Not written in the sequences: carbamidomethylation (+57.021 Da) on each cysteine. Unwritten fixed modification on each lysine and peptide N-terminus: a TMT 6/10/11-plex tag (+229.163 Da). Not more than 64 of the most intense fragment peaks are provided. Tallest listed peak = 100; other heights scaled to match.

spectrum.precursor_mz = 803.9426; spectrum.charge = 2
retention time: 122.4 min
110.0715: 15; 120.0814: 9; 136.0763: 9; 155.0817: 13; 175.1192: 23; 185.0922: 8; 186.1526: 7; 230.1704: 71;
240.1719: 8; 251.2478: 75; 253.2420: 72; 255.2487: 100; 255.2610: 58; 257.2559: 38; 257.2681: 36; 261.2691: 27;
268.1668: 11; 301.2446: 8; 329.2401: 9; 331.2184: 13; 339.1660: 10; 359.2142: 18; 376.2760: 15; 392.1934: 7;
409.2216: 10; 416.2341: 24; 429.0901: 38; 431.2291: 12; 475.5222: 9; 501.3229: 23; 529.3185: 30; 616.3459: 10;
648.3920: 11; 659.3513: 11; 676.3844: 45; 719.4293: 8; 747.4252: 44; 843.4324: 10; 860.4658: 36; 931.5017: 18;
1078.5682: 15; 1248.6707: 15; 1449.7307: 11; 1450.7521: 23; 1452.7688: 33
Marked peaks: 175.1192 y1 +R | 409.2216 y3 +YA | 860.4658 y8 | 1078.5682 y10 +FA | 1248.6707 y12 +GL | 359.2142 b1 +E | 416.2341 b2 +G | 529.3185 b3 +L | 676.3844 b4 +F | 747.4252 b5 +A | 931.5017 b7 +PS | 392.1934 y3-NH3 | 659.3513 y6-NH3 | 843.4324 y8-NH3 | 331.2184 a1 | 501.3229 a3 | 648.3920 a4 | 719.4293 a5 | 268.1668 internal PGI | 339.1660 internal PSPG | 431.2291 internal PGIY | 120.0814 immonium F | 136.0763 immonium Y | 230.1704 whole tag
Best candidate: EGLFAPSPGIYAR
Est. probability: 0.99
Other candidates: -
Modifications: only the fixed ones; Chemical formula: C72[13C]4H116N17[15N]O20; Calculated mass: 1605.8718 Da; Error: -0.7 ppm; Explained intensity: 44%; Bond coverage: 8 of 12; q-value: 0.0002; Protein match: Hydroxysteroid dehydrogenase like 1 (A0A3Q2EIH9); Position in protein: 259-271

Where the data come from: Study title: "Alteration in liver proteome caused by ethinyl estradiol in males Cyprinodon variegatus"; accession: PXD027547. The material is from Cyprinodon variegatus. Experimental condition: run type: fraction series; material: liver; sex: male; TMT mix: 5 ethinyl estradiol 100 ng/L pools and 5 solvent control (DMSO) pools; time: 7 days exposure. Digested with trypsin. The instrument was LTQ Orbitrap Elite.